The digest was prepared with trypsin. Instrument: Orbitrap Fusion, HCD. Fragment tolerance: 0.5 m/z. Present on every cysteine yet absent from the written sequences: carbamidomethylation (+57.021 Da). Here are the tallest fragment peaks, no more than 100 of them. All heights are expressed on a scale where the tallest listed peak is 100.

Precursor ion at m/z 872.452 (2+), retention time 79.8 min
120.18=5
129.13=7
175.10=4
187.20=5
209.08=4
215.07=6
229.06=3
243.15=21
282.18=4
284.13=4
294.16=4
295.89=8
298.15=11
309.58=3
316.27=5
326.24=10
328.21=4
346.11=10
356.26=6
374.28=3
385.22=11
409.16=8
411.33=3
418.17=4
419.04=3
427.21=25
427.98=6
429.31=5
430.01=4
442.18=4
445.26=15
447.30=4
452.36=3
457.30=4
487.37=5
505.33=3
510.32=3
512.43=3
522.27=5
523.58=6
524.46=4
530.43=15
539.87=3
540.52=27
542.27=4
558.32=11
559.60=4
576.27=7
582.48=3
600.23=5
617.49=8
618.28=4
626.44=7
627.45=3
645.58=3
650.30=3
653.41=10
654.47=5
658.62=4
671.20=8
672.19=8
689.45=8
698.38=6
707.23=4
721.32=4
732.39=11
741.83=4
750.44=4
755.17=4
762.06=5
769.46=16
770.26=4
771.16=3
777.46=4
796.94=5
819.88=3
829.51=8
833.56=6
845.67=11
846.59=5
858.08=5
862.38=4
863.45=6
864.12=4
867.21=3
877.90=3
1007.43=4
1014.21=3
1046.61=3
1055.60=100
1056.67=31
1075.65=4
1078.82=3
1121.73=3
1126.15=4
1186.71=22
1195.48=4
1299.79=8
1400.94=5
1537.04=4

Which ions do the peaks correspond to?
ion	m/z
y(1)	175.10
y(6)	617.49
y(7)	732.39
y(8)	845.67
y(10)	1055.60
y(11)	1186.71
y(12)	1299.79
y(13)	1400.94
b(2)	243.15
b(4)	445.26
b(5)	558.32
b(6)	689.45
b(3)-H2O	326.24
b(4)-H2O	427.21
b(7)-NH3	769.46
a(3)	316.27
a(5)	530.43
b(7)-NH3 M+1	770.26
y(8) M+1	846.59
y(10) M+1	1056.67

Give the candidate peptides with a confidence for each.
IETTLMPLLDAQGEGR, 0.99